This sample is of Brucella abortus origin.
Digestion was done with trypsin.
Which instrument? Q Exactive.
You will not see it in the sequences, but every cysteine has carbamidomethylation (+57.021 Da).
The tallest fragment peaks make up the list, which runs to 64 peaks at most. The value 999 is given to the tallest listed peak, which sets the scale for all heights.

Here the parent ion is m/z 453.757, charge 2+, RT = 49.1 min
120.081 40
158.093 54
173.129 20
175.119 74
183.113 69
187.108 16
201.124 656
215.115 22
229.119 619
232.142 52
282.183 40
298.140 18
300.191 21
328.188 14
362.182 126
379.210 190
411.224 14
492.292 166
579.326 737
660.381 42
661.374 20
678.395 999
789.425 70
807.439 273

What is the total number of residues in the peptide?
It has 8 residues.

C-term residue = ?
Arginine, R.

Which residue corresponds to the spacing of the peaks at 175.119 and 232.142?
Subtraction gives 57.023, which matches the residue mass of glycine (G) (57.021).

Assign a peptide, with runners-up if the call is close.
VEVSIFGR
Match confidence: 0.99

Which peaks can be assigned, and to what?
175.119 is y1, 232.142 is y2, 379.210 is y3, 492.292 is y4, 579.326 is y5, 678.395 is y6, 807.439 is y7, 229.119 is b2, 328.188 is b3, 158.093 is y1-NH3, 215.115 is y2-NH3, 362.182 is y3-NH3, 660.381 is y6-H2O, 661.374 is y6-NH3, 789.425 is y7-H2O, 201.124 is a2, 300.191 is a3, 187.108 is int(VS), 120.081 is imm F

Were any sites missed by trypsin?
Missed sites: 0.

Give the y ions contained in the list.
y1, y2, y3, y4, y5, y6 and y7.

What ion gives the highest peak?
The signal at m/z 678.395 is annotated y6: the last 6 residues (VSIFGR), charge 1+.